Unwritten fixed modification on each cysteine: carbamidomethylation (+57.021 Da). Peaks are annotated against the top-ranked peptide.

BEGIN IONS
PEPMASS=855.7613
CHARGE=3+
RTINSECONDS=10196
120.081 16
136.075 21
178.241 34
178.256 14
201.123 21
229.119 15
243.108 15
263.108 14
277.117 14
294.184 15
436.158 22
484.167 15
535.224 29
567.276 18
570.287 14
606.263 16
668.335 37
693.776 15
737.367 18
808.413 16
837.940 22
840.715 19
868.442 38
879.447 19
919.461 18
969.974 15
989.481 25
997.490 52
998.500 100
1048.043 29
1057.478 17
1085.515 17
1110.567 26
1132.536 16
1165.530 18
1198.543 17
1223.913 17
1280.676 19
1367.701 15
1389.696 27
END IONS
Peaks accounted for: -
What it could be: unknown
Precursor neutral mass: 2564.262 Da

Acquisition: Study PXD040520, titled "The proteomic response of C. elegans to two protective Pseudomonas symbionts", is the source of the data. The sample comes from Caenorhabditis elegans. Protein digestion was performed with trypsin. Instrument: Orbitrap Fusion Lumos, HCD.